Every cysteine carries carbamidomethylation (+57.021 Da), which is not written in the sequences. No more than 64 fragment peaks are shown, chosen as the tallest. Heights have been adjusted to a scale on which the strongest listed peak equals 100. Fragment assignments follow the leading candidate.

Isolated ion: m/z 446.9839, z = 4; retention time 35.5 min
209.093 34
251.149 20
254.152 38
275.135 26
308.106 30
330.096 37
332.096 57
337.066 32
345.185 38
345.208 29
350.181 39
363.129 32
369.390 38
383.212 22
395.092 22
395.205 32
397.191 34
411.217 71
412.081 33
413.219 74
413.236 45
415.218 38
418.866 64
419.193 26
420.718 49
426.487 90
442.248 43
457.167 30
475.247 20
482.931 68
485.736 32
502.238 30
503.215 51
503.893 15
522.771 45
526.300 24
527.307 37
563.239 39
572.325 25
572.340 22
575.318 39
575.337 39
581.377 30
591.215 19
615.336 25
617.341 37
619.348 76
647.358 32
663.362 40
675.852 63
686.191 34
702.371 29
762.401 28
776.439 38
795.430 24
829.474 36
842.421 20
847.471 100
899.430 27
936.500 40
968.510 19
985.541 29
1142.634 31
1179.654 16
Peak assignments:
PGV internal	254.15
y3-H2O	395.21
y3	413.22
y11(3+)	413.24
b4	419.19
y4	526.30
PGVHAI internal	575.34
y11(2+)	619.35
y5	663.36
y6	776.44
y7-H2O	829.47
y7	847.47
Top candidate: M[+15.9949]TGLEPGVHAIHIHEK, 90%
Mods: oxidation on M1; Precursor mass error: +1.4 ppm; Matched intensity: 24%; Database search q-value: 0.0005; Measured neutral mass: 1783.906 Da; Order not fixed by the main ion series: M1-L4, P6-H9, H14-K16

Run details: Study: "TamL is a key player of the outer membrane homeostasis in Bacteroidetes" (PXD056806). Origin (species): Flavobacterium johnsoniae. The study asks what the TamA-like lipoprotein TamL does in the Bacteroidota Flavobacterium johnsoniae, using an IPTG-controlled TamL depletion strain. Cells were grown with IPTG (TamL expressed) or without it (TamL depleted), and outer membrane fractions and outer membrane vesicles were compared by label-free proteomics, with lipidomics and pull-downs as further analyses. Sample conditions: medium: CYE medium. The protein sample was treated with trypsin for digestion. The mass spectrometer used for acquisition was timsTOF Pro.